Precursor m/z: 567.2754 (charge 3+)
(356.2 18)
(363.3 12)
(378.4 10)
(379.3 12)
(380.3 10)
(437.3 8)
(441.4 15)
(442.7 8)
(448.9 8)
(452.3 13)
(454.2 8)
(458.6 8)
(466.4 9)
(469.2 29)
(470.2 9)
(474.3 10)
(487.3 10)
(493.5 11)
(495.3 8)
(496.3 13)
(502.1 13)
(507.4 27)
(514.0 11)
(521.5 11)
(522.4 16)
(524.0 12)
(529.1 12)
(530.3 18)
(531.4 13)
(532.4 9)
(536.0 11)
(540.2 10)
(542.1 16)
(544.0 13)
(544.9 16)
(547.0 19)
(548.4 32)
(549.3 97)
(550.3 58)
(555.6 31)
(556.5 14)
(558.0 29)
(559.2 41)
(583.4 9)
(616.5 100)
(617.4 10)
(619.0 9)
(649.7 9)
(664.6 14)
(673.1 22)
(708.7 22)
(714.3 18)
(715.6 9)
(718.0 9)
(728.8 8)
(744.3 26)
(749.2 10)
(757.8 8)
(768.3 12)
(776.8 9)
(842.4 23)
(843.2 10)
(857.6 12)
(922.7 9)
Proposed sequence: ANVALNFQQGDFTM[Oxidation]K
Est. probability: 99%
Modified residues: oxidation on M14; Calculated monoisotopic mass: 1698.8036 Da; Precursor mass error: +0.5 ppm; Bonds covered: 7 of 14; From protein: PTS system xyloside-specific transporter subunit IID (xynD, A0AAX3H1N6); Organism: Clostridioides difficile; Measured neutral mass: 1698.804 Da
Ions assigned:
b4: 356.2
b5-17: 452.3
b5: 469.2
b5+i: 470.2
b10^2: 522.4
y9^2: 559.2
y10^2: 616.5
y11^2: 673.1
y6: 714.3
y13^2: 757.8
y7: 842.4

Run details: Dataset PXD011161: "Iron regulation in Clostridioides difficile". The sample derives from Clostridioides difficile 050-P50-2011. Enzyme: trypsin. Measured on LTQ Orbitrap Elite (CID). Fragment m/z values are accurate only to about 0.5.